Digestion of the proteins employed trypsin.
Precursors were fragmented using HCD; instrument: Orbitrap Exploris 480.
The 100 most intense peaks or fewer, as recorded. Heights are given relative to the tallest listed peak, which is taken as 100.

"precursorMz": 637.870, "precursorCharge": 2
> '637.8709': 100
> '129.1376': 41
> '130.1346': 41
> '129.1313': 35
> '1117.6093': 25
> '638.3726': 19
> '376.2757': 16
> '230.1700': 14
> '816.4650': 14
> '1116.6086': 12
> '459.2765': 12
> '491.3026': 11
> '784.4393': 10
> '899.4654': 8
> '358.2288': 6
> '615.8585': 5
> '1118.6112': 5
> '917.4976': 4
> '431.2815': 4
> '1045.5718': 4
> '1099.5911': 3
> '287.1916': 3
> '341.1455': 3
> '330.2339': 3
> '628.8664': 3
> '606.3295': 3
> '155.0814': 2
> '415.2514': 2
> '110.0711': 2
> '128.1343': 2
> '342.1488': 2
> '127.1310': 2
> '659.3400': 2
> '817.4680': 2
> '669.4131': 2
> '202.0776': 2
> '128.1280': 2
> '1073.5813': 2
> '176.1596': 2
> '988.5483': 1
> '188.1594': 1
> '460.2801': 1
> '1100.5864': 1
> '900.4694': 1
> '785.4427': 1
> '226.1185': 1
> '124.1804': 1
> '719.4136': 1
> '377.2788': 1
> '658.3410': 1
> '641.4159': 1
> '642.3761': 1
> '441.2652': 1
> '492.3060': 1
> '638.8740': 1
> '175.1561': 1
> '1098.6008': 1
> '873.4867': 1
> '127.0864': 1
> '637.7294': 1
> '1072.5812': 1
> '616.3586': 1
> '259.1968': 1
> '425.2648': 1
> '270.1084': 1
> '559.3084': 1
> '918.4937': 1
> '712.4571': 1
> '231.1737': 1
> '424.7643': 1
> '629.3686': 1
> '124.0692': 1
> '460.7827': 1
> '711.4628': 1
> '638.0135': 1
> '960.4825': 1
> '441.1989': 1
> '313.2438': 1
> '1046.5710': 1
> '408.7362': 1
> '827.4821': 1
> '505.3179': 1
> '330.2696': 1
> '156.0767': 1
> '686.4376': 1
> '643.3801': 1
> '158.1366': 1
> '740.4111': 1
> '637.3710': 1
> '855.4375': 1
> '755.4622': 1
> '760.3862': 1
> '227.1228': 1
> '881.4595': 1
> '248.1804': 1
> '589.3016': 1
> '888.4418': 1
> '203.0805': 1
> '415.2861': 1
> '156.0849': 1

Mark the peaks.
376.2757	y1
491.3026	y2
606.3295	y3
719.4136	y4
816.4650	y5
408.7362	y5++
988.5483	y7
287.1916	b1
358.2288	b2
459.2765	b3
669.4131	b5
784.4393	b6
899.4654	b7
589.3016	y3-NH3
441.2652	b3-H2O
881.4595	b7-H2O
259.1968	a1
330.2339	a2
431.2815	a3
641.4159	a5
628.8664	p-H2O++
637.8709	p++
441.1989	internal PLDD
230.1700	intact tag
127.1310	tag reporter
128.1280	tag reporter
128.1343	tag reporter
129.1313	tag reporter
129.1376	tag reporter
130.1346	tag reporter
231.1737	intact tag iso1
377.2788	y1 iso1
460.2801	b3 iso1
492.3060	y2 iso1
629.3686	p-H2O++ iso1
638.3726	p++ iso1
638.8740	p++ iso2
785.4427	b6 iso1
817.4680	y5 iso1
900.4694	b7 iso1

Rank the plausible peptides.
[TMT6plex]-GATPLDDK[TMT6plex], 0.99